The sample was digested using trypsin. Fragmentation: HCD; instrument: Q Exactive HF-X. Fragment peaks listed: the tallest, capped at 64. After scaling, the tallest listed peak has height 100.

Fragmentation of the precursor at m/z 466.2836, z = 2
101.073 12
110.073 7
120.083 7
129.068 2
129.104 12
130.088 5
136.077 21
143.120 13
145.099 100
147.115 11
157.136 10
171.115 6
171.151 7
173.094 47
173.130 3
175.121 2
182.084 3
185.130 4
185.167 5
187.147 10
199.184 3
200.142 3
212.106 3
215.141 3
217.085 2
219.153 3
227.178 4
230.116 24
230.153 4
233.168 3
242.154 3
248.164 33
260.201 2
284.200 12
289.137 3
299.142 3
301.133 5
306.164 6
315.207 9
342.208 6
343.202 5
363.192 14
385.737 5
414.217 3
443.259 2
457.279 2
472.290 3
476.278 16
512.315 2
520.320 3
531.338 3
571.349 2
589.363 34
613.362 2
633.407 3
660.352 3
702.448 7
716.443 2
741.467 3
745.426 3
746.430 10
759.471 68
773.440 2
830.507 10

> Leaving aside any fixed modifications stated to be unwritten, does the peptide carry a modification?
Modifications to report: none.

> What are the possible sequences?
{"TAGILLDTK": "99%"}

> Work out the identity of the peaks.
145.099 [a2], 759.471 [y7], 173.094 [b2], 589.363 [y5], 248.164 [y2], 230.116 [b3], 476.278 [y4], 363.192 [y3], 143.120 [GI-CO internal], 101.073 [AG-CO internal], 284.200 [GIL internal], 129.104 [y1-H2O], 147.115 [y1], 830.507 [y8], 315.207 [a4], 702.448 [y6], 342.208 [LLD internal], 171.115 [GI internal], 343.202 [b4], 130.088 [y1-NH3], 227.178 [IL internal], 230.153 [y2-H2O], 199.184 [IL-CO internal], 242.154 [AGI internal], 741.467 [y7-H2O], 212.106 [b3-H2O], 443.259 [LLDT internal], 571.349 [y5-H2O], 457.279 [precursor-H2O^2], 217.085 [DT internal], 129.068 [AG internal]

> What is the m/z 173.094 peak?
What appears at m/z 173.094 is b2, namely the first 2 residues (TA), charge 1+.

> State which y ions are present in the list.
y1, y2, y3, y4, y5, y6, y7 and y8.

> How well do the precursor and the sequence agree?
m/z (calc) = 466.2766; error = +15.1 ppm.